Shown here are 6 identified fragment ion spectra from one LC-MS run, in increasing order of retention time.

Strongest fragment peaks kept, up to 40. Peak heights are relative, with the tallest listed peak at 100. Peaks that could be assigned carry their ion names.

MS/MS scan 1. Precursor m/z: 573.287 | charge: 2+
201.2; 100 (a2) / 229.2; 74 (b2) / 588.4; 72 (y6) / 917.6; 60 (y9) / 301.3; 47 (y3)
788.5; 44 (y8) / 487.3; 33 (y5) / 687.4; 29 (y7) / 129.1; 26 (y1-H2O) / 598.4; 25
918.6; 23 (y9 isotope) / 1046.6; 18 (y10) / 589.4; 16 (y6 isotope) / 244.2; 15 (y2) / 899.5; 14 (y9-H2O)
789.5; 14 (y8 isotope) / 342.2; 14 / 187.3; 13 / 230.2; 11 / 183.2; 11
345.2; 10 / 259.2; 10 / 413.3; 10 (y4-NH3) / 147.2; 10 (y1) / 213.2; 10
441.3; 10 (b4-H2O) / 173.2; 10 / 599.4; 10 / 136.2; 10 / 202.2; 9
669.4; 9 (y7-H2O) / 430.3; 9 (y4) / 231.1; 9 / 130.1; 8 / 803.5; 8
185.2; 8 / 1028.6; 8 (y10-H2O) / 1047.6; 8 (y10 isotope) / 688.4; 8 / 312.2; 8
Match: VEETVTGEGPK, probability 99%
Modified residues: none
Calculated mass: 1144.5612 Da
Protein match: FUN14 domain-containing protein 1 isoform X1 (412864, A0A7M7GAA5)
Observed mass: 1144.559 Da

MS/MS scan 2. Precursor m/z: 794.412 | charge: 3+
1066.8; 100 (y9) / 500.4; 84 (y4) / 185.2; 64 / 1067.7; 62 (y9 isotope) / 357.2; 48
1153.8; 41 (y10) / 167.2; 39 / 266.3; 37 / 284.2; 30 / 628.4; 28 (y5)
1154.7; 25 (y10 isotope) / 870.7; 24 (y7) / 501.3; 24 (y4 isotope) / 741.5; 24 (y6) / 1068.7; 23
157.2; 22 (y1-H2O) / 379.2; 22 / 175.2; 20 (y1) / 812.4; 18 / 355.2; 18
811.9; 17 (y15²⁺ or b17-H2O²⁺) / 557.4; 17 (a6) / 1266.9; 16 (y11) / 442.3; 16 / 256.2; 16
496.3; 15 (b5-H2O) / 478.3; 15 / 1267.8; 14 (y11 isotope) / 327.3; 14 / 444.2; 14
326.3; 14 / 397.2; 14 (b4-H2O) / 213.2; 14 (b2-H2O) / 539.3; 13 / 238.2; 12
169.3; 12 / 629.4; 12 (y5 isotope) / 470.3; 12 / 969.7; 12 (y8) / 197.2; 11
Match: ETPSVASSPSGDLSPVELKPVER, probability 90%
Modified residues: none
Calculated mass: 2380.2122 Da
Protein match: Lethal(2) giant larvae protein homolog 1 isoform X1 (409348, A0A7M7R3K6)
Observed mass: 2380.214 Da

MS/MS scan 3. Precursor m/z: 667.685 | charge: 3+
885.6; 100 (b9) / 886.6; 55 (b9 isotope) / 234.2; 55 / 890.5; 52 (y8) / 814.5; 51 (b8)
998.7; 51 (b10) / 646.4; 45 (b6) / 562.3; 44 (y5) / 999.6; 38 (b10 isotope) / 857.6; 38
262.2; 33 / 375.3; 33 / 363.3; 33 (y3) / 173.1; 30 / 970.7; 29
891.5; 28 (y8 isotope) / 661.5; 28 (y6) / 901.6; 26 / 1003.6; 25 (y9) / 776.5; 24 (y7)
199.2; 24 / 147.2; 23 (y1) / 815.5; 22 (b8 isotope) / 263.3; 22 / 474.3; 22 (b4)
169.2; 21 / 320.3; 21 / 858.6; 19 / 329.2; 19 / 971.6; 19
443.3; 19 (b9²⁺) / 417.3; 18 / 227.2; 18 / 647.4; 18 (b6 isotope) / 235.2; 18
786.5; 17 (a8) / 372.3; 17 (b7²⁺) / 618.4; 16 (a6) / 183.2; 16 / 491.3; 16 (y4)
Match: RPGYTAPAALLNDVAQSEK, probability 99%
Modified residues: none
Calculated mass: 2000.0327 Da
Protein match: Splicing factor 3B subunit 1 isoform X1 (551331, A0A7M7R997)
Observed mass: 2000.033 Da

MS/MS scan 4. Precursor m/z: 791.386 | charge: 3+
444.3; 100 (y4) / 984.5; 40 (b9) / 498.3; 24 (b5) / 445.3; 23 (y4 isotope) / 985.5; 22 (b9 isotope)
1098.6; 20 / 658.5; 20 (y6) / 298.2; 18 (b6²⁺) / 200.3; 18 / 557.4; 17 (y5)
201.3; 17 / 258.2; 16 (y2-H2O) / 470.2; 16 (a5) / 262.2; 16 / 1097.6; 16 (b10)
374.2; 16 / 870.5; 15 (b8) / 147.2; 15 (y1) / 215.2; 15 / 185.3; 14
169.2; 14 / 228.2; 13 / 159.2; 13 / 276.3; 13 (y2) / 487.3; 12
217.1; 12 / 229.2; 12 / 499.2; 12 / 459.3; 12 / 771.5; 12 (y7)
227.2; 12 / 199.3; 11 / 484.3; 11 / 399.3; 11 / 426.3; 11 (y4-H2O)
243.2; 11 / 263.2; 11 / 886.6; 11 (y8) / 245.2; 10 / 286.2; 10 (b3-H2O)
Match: TSDGHPFQNILEM(ox)DLTLPAEK, probability 98%
Modified residues: oxidation on M13
Calculated mass: 2371.1366 Da
Protein match: Reticulon-like protein (102656074, A0A7M7LMQ9)
Observed mass: 2371.136 Da

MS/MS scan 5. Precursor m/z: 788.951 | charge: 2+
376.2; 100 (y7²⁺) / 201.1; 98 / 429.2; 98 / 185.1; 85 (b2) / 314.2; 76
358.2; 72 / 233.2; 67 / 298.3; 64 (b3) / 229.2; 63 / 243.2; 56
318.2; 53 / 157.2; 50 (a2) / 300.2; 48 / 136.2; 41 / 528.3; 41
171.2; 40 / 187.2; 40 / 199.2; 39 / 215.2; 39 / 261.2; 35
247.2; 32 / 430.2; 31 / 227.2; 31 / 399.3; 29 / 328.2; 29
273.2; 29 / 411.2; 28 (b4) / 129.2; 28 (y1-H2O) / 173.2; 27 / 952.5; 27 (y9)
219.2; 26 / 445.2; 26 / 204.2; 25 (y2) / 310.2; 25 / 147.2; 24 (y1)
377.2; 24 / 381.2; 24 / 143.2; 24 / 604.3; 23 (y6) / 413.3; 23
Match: AIIITINSFGTELGK, probability 99%
Modified residues: none
Calculated mass: 1575.8872 Da
Protein match: V-type proton ATPase subunit (409946, A0A7M7R3U8)
Observed mass: 1575.887 Da

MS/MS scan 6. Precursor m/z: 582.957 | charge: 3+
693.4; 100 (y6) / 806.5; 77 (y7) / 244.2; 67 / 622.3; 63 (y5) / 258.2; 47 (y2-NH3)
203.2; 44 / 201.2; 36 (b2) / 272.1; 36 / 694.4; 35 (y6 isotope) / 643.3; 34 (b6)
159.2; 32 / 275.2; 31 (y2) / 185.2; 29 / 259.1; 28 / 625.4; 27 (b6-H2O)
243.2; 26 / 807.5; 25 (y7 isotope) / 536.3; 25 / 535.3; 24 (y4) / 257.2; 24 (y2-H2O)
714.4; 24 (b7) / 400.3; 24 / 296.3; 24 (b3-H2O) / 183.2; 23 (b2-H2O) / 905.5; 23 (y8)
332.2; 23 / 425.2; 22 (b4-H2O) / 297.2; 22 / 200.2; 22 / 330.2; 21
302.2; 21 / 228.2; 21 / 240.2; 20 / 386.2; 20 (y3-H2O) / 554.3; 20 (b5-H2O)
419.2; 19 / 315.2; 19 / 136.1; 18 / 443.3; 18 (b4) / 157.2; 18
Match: EALEEAAQVIASMEQK, probability 99%
Modified residues: none
Calculated mass: 1745.8506 Da
Protein match: Nucleolar protein 56 (LOC100578005, A0A7M7GFA0)
Observed mass: 1745.849 Da

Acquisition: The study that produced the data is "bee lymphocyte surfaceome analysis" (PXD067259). organism=Apis mellifera. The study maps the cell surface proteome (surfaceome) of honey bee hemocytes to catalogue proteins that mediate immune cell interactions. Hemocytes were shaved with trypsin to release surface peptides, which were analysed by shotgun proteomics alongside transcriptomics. Experimental condition: material: hemocytes; extract: cell-surface tryptic shaving peptides. The enzyme used for digestion was trypsin. Acquisition details: instrument Orbitrap Exploris 240, fragmentation HCD. Fragment m/z values are accurate only to about 0.5.